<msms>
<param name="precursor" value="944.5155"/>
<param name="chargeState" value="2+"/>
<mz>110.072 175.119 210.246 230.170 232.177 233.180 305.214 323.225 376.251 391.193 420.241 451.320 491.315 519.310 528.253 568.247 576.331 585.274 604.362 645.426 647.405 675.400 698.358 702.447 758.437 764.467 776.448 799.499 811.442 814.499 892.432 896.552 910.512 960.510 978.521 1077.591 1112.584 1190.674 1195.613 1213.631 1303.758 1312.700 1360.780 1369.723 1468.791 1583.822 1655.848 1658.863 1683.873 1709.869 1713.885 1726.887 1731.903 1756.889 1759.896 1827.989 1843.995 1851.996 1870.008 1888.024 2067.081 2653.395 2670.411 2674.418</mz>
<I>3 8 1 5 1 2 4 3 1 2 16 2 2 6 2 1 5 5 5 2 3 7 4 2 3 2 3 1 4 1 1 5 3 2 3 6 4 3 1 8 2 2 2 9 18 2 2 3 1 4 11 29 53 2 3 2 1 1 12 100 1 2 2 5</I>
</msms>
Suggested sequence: (tmtpro)-DVGVTW(ox)VILGHSER
Certainty: probable, 90%
Other contenders: n/a
Elemental formula: C78[13C]7H135N21[15N]2O25
Monoisotopic mass: 1887.0175 Da
Protein match: Triosephosphate isomerase (TPI1, A0A9F2KUS9)
Organism: Python bivittatus
Observed mass: 1887.016 Da
Ions assigned: 175.119 is y1; 391.193 is y3; 528.253 is y4; 585.274 is y5; 698.358 is y6; 811.442 is y7; 910.512 is y8; 1112.584 is y9; 1213.631 is y10; 1312.700 is y11; 1369.723 is y12; 1468.791 is y13; 420.241 is b1; 519.310 is b2; 576.331 is b3; 675.400 is b4; 776.448 is b5; 978.521 is b6; 1077.591 is b7; 1190.674 is b8; 1303.758 is b9; 1360.780 is b10; 568.247 is y5-NH3; 1195.613 is y10-H2O; 758.437 is b5-H2O; 960.510 is b6-H2O; 491.315 is a2; 647.405 is a4; 1888.024 is precursor; 110.072 is H immonium; 305.214 is cleaved tag

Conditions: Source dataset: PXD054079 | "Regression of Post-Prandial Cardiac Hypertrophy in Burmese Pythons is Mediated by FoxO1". The sample under study is from Python bivittatus. Sample conditions: material: heart ventricle tissue; mixed: pooled feeding timepoints (TMT multiplex). Digestion was done with trypsin. Instrument = Q Exactive HF-X. Fragments with a clear isotope pattern were recalculated as singly charged ions.